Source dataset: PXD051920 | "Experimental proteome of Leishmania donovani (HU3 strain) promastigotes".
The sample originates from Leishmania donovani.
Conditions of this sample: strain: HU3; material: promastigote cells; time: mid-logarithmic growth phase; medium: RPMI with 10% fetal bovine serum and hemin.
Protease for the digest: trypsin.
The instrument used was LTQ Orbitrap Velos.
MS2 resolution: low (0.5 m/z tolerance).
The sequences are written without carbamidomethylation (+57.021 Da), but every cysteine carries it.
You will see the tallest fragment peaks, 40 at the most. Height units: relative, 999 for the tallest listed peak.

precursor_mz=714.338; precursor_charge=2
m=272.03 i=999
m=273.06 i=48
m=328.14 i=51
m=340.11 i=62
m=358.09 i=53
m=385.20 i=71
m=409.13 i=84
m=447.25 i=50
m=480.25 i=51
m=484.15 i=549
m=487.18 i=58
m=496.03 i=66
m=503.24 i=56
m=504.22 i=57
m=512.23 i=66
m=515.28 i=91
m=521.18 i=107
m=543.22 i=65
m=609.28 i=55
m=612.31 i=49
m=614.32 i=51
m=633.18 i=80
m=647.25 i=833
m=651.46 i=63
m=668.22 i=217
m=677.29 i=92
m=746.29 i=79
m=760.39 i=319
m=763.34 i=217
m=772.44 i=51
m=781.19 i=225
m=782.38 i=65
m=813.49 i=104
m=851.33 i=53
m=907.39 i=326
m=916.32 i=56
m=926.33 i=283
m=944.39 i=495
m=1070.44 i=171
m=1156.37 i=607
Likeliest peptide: GDGQYFLYPDPR
Confidence: 99%
Runners-up: -
Mods: none
Monoisotopic mass: 1426.6517 Da
Intensity explained: 81%
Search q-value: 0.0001
Neutral mass: 1426.661 Da
Stretches of unproven order: G1-Q4, P9-D10, P11-R12
Matched peaks:
272.03,y_2
647.25,y_5
1156.37,b_10
484.15,y_4
944.39,b_8
907.39,y_7
760.39,y_6
926.33,b_8-H2O
781.19,b_7
763.34,b_7-H2O
668.22,b_6
1070.44,y_8
521.18,b_5
782.38,b_7 isotope
340.11,b_4-H2O
504.22,b_5-NH3
916.32,a_8
503.24,b_5-H2O
358.09,b_4